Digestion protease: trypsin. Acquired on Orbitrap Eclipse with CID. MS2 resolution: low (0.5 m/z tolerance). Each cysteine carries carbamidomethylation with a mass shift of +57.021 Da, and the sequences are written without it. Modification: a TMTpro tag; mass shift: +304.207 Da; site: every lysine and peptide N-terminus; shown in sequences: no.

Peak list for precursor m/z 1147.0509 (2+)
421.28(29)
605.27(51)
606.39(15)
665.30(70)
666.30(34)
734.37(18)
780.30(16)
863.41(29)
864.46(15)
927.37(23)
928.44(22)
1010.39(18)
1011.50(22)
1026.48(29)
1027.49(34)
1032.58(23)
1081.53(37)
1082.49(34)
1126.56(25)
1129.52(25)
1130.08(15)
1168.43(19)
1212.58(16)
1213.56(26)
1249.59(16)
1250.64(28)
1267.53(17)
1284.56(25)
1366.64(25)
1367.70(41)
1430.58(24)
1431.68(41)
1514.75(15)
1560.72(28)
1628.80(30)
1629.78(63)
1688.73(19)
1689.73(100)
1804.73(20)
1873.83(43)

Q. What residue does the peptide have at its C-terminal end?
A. Residue: arginine (R).

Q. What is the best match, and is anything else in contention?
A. GGADEEFASVVFDEDFVR
Chance of being right: 99%

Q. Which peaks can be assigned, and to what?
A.
y5: 665.30
b4: 605.27
b8: 1081.53
y5 isotope: 666.30
b13: 1628.80
y3: 421.28
y8: 1026.48
b6: 863.41
b11: 1366.64
y12: 1430.58
y7: 927.37
b9: 1168.43
y14: 1688.73
b5: 734.37
b7: 1010.39
b10: 1267.53
y10: 1212.58
b10-H2O: 1249.59
y6: 780.30
b4 isotope: 606.39
b6 isotope: 864.46